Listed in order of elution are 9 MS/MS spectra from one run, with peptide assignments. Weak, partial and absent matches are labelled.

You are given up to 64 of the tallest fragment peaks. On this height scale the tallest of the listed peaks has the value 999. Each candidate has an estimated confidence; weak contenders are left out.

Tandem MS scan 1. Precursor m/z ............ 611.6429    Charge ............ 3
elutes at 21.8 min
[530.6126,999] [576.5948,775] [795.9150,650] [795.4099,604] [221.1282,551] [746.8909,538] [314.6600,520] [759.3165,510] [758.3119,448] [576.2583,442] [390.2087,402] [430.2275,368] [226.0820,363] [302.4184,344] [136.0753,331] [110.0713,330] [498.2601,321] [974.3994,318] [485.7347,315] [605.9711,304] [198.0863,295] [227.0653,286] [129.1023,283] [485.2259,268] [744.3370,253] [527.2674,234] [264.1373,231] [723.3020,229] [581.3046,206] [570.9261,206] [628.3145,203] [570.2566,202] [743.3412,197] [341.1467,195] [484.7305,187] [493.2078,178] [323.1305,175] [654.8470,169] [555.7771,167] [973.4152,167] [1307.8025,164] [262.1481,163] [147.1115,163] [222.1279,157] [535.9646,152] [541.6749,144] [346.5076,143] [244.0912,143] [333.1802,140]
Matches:
#1 QDPPSVVVTSH[Carbamidomethyl]QAPGEK	35%
Fragment assignments:
[530.6126,999] [y15+++] [576.5948,775] [n/a] [795.9150,650] [y15++ M+1] [795.4099,604] [y15++] [221.1282,551] [n/a] [746.8909,538] [y14++] [314.6600,520] [n/a] [759.3165,510] [n/a] [758.3119,448] [n/a] [576.2583,442] [n/a] [390.2087,402] [n/a] [430.2275,368] [y4] [226.0820,363] [b2-H2O] [302.4184,344] [n/a] [136.0753,331] [n/a] [110.0713,330] [immonium H] [498.2601,321] [y14+++] [974.3994,318] [n/a] [485.7347,315] [n/a] [605.9711,304] [p-NH3+++] [198.0863,295] [n/a] [227.0653,286] [b2-NH3] [129.1023,283] [y1-H2O] [485.2259,268] [n/a] [744.3370,253] [n/a] [527.2674,234] [n/a] [264.1373,231] [n/a] [723.3020,229] [n/a] [581.3046,206] [n/a] [570.9261,206] [n/a] [628.3145,203] [n/a] [570.2566,202] [n/a] [743.3412,197] [n/a] [341.1467,195] [b3] [484.7305,187] [n/a] [493.2078,178] [n/a] [323.1305,175] [b3-H2O] [654.8470,169] [y12++] [555.7771,167] [y10++] [973.4152,167] [n/a] [1307.8025,164] [n/a] [262.1481,163] [n/a] [147.1115,163] [y1] [222.1279,157] [n/a] [535.9646,152] [n/a] [541.6749,144] [n/a] [346.5076,143] [n/a] [244.0912,143] [b2] [333.1802,140] [y3]

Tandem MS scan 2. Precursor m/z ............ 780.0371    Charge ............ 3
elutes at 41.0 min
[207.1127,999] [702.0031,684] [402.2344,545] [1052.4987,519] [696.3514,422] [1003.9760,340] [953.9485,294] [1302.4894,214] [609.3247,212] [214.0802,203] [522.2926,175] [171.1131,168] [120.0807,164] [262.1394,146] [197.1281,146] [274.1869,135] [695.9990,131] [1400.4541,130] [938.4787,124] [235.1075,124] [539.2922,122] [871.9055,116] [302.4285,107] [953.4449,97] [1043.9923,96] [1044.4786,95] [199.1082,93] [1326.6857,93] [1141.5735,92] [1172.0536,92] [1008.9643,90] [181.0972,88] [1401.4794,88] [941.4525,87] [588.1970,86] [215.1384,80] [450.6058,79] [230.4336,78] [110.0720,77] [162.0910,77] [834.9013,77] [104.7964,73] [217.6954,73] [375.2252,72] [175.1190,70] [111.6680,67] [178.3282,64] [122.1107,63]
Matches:
#1 SFPTYC[Carbamidomethyl]QQK[Carbamidomethyl]SLEC[Carbamidomethyl]LHPGTK	90%
Fragment assignments:
[207.1127,999] [a2] [702.0031,684] [y17+++] [402.2344,545] [y4] [1052.4987,519] [y17++] [696.3514,422] [n/a] [1003.9760,340] [y16++] [953.9485,294] [n/a] [1302.4894,214] [n/a] [609.3247,212] [n/a] [214.0802,203] [n/a] [522.2926,175] [n/a] [171.1131,168] [int. PT-CO] [120.0807,164] [immonium F] [262.1394,146] [n/a] [197.1281,146] [n/a] [274.1869,135] [n/a] [695.9990,131] [n/a] [1400.4541,130] [n/a] [938.4787,124] [n/a] [235.1075,124] [b2] [539.2922,122] [y5] [871.9055,116] [y14++] [302.4285,107] [n/a] [953.4449,97] [y15++] [1043.9923,96] [y17-NH3++] [1044.4786,95] [n/a] [199.1082,93] [int. PT] [1326.6857,93] [y11] [1141.5735,92] [y10] [1172.0536,92] [n/a] [1008.9643,90] [b16-NH3++] [181.0972,88] [int. PT-H2O] [1401.4794,88] [n/a] [941.4525,87] [y8] [588.1970,86] [n/a] [215.1384,80] [n/a] [450.6058,79] [n/a] [230.4336,78] [n/a] [110.0720,77] [immonium H] [162.0910,77] [n/a] [834.9013,77] [n/a] [104.7964,73] [n/a] [217.6954,73] [n/a] [375.2252,72] [n/a] [175.1190,70] [n/a] [111.6680,67] [n/a] [178.3282,64] [n/a] [122.1107,63] [n/a]

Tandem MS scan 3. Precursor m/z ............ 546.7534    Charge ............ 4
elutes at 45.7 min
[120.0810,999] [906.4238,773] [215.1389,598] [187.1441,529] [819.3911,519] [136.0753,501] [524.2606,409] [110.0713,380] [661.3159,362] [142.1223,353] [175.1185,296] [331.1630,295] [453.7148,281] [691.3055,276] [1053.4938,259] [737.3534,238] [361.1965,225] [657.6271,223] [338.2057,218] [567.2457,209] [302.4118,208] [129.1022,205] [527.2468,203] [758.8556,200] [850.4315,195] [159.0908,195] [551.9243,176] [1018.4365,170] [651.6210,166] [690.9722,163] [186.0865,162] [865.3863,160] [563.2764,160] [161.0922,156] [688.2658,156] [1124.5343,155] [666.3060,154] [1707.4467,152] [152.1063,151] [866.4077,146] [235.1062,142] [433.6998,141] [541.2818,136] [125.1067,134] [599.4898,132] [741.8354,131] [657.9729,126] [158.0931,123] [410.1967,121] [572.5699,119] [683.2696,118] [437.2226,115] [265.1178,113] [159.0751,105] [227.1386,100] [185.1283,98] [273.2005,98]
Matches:
#1 LTSDNHGATYAFSGTHYWR	99%
Fragment assignments:
[120.0810,999] [immonium F] [906.4238,773] [y7] [215.1389,598] [b2] [187.1441,529] [a2] [819.3911,519] [y6] [136.0753,501] [immonium Y] [524.2606,409] [y3] [110.0713,380] [immonium H] [661.3159,362] [y4] [142.1223,353] [n/a] [175.1185,296] [y1] [331.1630,295] [y4++] [453.7148,281] [y7++] [691.3055,276] [y18+++ M+1] [1053.4938,259] [y8] [737.3534,238] [n/a] [361.1965,225] [y2] [657.6271,223] [n/a] [338.2057,218] [n/a] [567.2457,209] [n/a] [302.4118,208] [n/a] [129.1022,205] [n/a] [527.2468,203] [y8++] [758.8556,200] [y13++] [850.4315,195] [n/a] [159.0908,195] [immonium W] [551.9243,176] [y14+++] [1018.4365,170] [n/a] [651.6210,166] [n/a] [690.9722,163] [y18+++] [186.0865,162] [n/a] [865.3863,160] [n/a] [563.2764,160] [n/a] [161.0922,156] [n/a] [688.2658,156] [n/a] [1124.5343,155] [y9] [666.3060,154] [n/a] [1707.4467,152] [n/a] [152.1063,151] [n/a] [866.4077,146] [n/a] [235.1062,142] [int. YA] [433.6998,141] [n/a] [541.2818,136] [n/a] [125.1067,134] [n/a] [599.4898,132] [n/a] [741.8354,131] [n/a] [657.9729,126] [n/a] [158.0931,123] [y1-NH3] [410.1967,121] [y6++] [572.5699,119] [n/a] [683.2696,118] [n/a] [437.2226,115] [n/a] [265.1178,113] [int. TY] [159.0751,105] [int. GT] [227.1386,100] [n/a] [185.1283,98] [n/a] [273.2005,98] [n/a]

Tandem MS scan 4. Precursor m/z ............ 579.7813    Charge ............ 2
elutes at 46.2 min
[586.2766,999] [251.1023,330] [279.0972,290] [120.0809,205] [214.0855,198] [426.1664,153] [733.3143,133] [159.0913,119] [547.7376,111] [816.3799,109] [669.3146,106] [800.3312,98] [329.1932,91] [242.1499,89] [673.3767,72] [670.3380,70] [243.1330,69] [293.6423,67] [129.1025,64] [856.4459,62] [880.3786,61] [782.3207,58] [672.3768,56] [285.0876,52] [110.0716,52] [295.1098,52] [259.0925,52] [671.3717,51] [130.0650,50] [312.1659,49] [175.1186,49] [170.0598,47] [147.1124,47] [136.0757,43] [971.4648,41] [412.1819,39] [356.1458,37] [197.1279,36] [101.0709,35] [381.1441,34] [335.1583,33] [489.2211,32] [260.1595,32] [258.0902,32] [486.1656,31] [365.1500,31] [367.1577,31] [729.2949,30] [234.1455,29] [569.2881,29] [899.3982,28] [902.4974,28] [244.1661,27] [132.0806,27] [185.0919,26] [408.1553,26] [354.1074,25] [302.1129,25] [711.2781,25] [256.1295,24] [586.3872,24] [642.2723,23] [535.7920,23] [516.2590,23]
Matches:
#1 HQDFNSAVQL	90%
Fragment assignments:
[586.2766,999] [n/a] [251.1023,330] [n/a] [279.0972,290] [n/a] [120.0809,205] [immonium F] [214.0855,198] [n/a] [426.1664,153] [n/a] [733.3143,133] [n/a] [159.0913,119] [n/a] [547.7376,111] [n/a] [816.3799,109] [n/a] [669.3146,106] [n/a] [800.3312,98] [b7] [329.1932,91] [n/a] [242.1499,89] [y2-H2O] [673.3767,72] [n/a] [670.3380,70] [n/a] [243.1330,69] [y2-NH3] [293.6423,67] [n/a] [129.1025,64] [n/a] [856.4459,62] [n/a] [880.3786,61] [n/a] [782.3207,58] [b7-H2O] [672.3768,56] [n/a] [285.0876,52] [n/a] [110.0716,52] [immonium H] [295.1098,52] [n/a] [259.0925,52] [n/a] [671.3717,51] [n/a] [130.0650,50] [n/a] [312.1659,49] [n/a] [175.1186,49] [n/a] [170.0598,47] [n/a] [147.1124,47] [n/a] [136.0757,43] [n/a] [971.4648,41] [n/a] [412.1819,39] [n/a] [356.1458,37] [b6-H2O++] [197.1279,36] [n/a] [101.0709,35] [immonium Q] [381.1441,34] [n/a] [335.1583,33] [n/a] [489.2211,32] [n/a] [260.1595,32] [y2] [258.0902,32] [n/a] [486.1656,31] [n/a] [365.1500,31] [b6++] [367.1577,31] [n/a] [729.2949,30] [b6] [234.1455,29] [n/a] [569.2881,29] [n/a] [899.3982,28] [b8] [902.4974,28] [n/a] [244.1661,27] [n/a] [132.0806,27] [n/a] [185.0919,26] [n/a] [408.1553,26] [n/a] [354.1074,25] [n/a] [302.1129,25] [n/a] [711.2781,25] [b6-H2O] [256.1295,24] [n/a] [586.3872,24] [n/a] [642.2723,23] [n/a] [535.7920,23] [n/a] [516.2590,23] [n/a]

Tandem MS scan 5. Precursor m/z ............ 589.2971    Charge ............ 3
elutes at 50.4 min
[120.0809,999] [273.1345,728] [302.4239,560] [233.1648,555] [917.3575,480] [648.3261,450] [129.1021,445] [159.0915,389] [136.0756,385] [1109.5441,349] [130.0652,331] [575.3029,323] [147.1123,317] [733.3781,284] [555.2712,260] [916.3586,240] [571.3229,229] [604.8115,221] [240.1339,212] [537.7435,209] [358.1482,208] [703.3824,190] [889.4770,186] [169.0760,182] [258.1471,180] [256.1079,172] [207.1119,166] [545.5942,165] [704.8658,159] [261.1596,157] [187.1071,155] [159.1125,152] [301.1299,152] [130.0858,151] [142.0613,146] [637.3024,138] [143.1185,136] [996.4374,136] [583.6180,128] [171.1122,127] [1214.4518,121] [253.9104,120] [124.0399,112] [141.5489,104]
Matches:
#1 NWGLSVYADK[Carbamidomethyl]PETTK	70%
#2 NWGLSVYAD[Carbamidomethyl]KPETTK	5%
Fragment assignments under the best match:
[120.0809,999] [n/a] [273.1345,728] [a2] [302.4239,560] [n/a] [233.1648,555] [n/a] [917.3575,480] [n/a] [648.3261,450] [y11++] [129.1021,445] [y1-H2O] [159.0915,389] [immonium W] [136.0756,385] [immonium Y] [1109.5441,349] [y9] [130.0652,331] [n/a] [575.3029,323] [y5] [147.1123,317] [y1] [733.3781,284] [y13++] [555.2712,260] [y9++] [916.3586,240] [n/a] [571.3229,229] [n/a] [604.8115,221] [y10++] [240.1339,212] [n/a] [537.7435,209] [n/a] [358.1482,208] [b3] [703.3824,190] [n/a] [889.4770,186] [n/a] [169.0760,182] [n/a] [258.1471,180] [n/a] [256.1079,172] [n/a] [207.1119,166] [n/a] [545.5942,165] [n/a] [704.8658,159] [y12++] [261.1596,157] [n/a] [187.1071,155] [n/a] [159.1125,152] [n/a] [301.1299,152] [b2] [130.0858,151] [y1-NH3] [142.0613,146] [n/a] [637.3024,138] [n/a] [143.1185,136] [n/a] [996.4374,136] [n/a] [583.6180,128] [p-NH3+++] [171.1122,127] [n/a] [1214.4518,121] [n/a] [253.9104,120] [n/a] [124.0399,112] [n/a] [141.5489,104] [n/a]

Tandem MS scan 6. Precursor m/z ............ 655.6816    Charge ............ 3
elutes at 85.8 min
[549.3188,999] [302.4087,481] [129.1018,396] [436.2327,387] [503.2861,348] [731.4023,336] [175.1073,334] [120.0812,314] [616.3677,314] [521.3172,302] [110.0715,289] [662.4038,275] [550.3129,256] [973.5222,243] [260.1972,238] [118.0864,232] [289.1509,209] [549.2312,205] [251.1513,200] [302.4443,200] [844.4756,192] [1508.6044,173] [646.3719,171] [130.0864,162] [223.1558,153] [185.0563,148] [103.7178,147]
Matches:
#1 HIANILNSEELDIQDLK	99%
Fragment assignments:
[549.3188,999] [b5] [302.4087,481] [n/a] [129.1018,396] [y1-H2O] [436.2327,387] [b4] [503.2861,348] [y4] [731.4023,336] [y6] [175.1073,334] [n/a] [120.0812,314] [n/a] [616.3677,314] [y5] [521.3172,302] [n/a] [110.0715,289] [immonium H] [662.4038,275] [b6] [550.3129,256] [n/a] [973.5222,243] [y8] [260.1972,238] [y2] [118.0864,232] [n/a] [289.1509,209] [n/a] [549.2312,205] [n/a] [251.1513,200] [b2] [302.4443,200] [n/a] [844.4756,192] [y7] [1508.6044,173] [n/a] [646.3719,171] [n/a] [130.0864,162] [y1-NH3] [223.1558,153] [a2] [185.0563,148] [n/a] [103.7178,147] [n/a]

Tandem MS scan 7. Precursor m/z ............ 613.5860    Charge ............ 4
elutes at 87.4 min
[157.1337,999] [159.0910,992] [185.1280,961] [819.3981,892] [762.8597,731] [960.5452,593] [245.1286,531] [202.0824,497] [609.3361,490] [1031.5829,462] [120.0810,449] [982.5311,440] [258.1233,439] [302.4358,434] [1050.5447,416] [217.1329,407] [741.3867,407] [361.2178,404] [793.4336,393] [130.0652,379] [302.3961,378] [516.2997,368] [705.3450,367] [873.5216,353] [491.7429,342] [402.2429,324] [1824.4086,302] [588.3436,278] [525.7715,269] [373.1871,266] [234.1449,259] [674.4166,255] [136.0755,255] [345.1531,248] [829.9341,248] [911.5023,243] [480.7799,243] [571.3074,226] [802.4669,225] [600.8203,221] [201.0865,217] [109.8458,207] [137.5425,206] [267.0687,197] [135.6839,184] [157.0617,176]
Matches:
#1 LAVTTHGLPC[Carbamidomethyl]LAWASAQAK[Carbamidomethyl]ALSK	35%
Fragment assignments:
[157.1337,999] [a2] [159.0910,992] [immonium W] [185.1280,961] [b2] [819.3981,892] [n/a] [762.8597,731] [n/a] [960.5452,593] [y9] [245.1286,531] [n/a] [202.0824,497] [n/a] [609.3361,490] [y11++] [1031.5829,462] [y10] [120.0810,449] [n/a] [982.5311,440] [n/a] [258.1233,439] [int. AW] [302.4358,434] [n/a] [1050.5447,416] [b10] [217.1329,407] [n/a] [741.3867,407] [n/a] [361.2178,404] [n/a] [793.4336,393] [n/a] [130.0652,379] [n/a] [302.3961,378] [n/a] [516.2997,368] [y10++] [705.3450,367] [n/a] [873.5216,353] [y8] [491.7429,342] [n/a] [402.2429,324] [n/a] [1824.4086,302] [n/a] [588.3436,278] [n/a] [525.7715,269] [b10++] [373.1871,266] [n/a] [234.1449,259] [y2] [674.4166,255] [y6] [136.0755,255] [n/a] [345.1531,248] [int. WAS] [829.9341,248] [y15++] [911.5023,243] [n/a] [480.7799,243] [y9++] [571.3074,226] [n/a] [802.4669,225] [y7] [600.8203,221] [y11-NH3++] [201.0865,217] [n/a] [109.8458,207] [n/a] [137.5425,206] [n/a] [267.0687,197] [n/a] [135.6839,184] [n/a] [157.0617,176] [n/a]

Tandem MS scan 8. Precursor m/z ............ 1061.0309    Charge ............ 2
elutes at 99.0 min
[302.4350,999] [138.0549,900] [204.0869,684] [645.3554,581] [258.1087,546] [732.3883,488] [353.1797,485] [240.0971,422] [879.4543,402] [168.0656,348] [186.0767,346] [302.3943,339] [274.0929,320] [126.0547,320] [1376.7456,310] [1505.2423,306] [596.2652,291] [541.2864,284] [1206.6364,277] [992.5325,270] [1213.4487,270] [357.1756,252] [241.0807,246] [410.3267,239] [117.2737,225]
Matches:
#1 EQLQDMGLVDLFSPEK[Carbamidomethyl]SK	35%
Fragment assignments:
[302.4350,999] [n/a] [138.0549,900] [n/a] [204.0869,684] [n/a] [645.3554,581] [y5] [258.1087,546] [b2] [732.3883,488] [y6] [353.1797,485] [b3-H2O] [240.0971,422] [b2-H2O] [879.4543,402] [y7] [168.0656,348] [n/a] [186.0767,346] [n/a] [302.3943,339] [n/a] [274.0929,320] [n/a] [126.0547,320] [n/a] [1376.7456,310] [y12] [1505.2423,306] [n/a] [596.2652,291] [b5-H2O] [541.2864,284] [n/a] [1206.6364,277] [y10] [992.5325,270] [y8] [1213.4487,270] [n/a] [357.1756,252] [int. LQD] [241.0807,246] [b2-NH3] [410.3267,239] [n/a] [117.2737,225] [n/a]

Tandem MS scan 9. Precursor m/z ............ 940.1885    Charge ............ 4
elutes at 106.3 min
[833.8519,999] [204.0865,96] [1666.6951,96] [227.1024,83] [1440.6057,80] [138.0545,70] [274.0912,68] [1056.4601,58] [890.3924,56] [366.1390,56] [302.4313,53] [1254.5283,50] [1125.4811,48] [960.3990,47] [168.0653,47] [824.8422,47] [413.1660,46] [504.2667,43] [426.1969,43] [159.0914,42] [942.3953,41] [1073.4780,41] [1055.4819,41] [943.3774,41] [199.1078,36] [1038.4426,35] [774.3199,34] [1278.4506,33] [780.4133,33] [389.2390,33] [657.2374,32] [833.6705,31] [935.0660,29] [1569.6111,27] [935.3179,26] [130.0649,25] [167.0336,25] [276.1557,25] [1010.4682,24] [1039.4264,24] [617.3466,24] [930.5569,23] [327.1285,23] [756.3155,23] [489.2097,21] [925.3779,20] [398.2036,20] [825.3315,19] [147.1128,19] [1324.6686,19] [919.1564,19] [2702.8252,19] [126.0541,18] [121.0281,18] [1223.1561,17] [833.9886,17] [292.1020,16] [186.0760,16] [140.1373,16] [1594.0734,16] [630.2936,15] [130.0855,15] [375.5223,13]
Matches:
#1 PLLPADFHKENTVTNDWIPEGEEDDDYLDLEK	90%
Fragment assignments:
[833.8519,999] [y14++] [204.0865,96] [n/a] [1666.6951,96] [y14] [227.1024,83] [int. PE] [1440.6057,80] [y12] [138.0545,70] [n/a] [274.0912,68] [n/a] [1056.4601,58] [n/a] [890.3924,56] [y15++] [366.1390,56] [n/a] [302.4313,53] [n/a] [1254.5283,50] [y10] [1125.4811,48] [n/a] [960.3990,47] [n/a] [168.0653,47] [n/a] [824.8422,47] [y14-H2O++] [413.1660,46] [int. PEGE] [504.2667,43] [y4] [426.1969,43] [n/a] [159.0914,42] [immonium W] [942.3953,41] [n/a] [1073.4780,41] [n/a] [1055.4819,41] [n/a] [943.3774,41] [n/a] [199.1078,36] [int. PE-CO] [1038.4426,35] [n/a] [774.3199,34] [n/a] [1278.4506,33] [n/a] [780.4133,33] [y6] [389.2390,33] [y3] [657.2374,32] [int. PEGEED] [833.6705,31] [n/a] [935.0660,29] [n/a] [1569.6111,27] [n/a] [935.3179,26] [n/a] [130.0649,25] [n/a] [167.0336,25] [n/a] [276.1557,25] [y2] [1010.4682,24] [y8] [1039.4264,24] [n/a] [617.3466,24] [y5] [930.5569,23] [n/a] [327.1285,23] [n/a] [756.3155,23] [n/a] [489.2097,21] [n/a] [925.3779,20] [n/a] [398.2036,20] [n/a] [825.3315,19] [y14-NH3++] [147.1128,19] [y1] [1324.6686,19] [n/a] [919.1564,19] [n/a] [2702.8252,19] [n/a] [126.0541,18] [n/a] [121.0281,18] [n/a] [1223.1561,17] [n/a] [833.9886,17] [n/a] [292.1020,16] [n/a] [186.0760,16] [n/a] [140.1373,16] [n/a] [1594.0734,16] [n/a] [630.2936,15] [n/a] [130.0855,15] [y1-NH3] [375.5223,13] [n/a]

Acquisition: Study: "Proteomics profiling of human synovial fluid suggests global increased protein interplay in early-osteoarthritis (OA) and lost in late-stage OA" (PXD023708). Sample species: Homo sapiens. Hyaluronidase treatment, MARS Hu7 depletion, reduction/alkylation, ethanol precipitation, trypsin digestion, 30 kDa filter and C18 cleanup, iRT spike-in; EASY-nLC 1000 nano C18 125 min gradient on Q Exactive HF-X, DIA and DDA. Experimental condition: material: synovial fluid; clinical group: knee osteoarthritis. Protease: trypsin. Fragmentation was carried out by HCD, with Q Exactive HF-X as the instrument.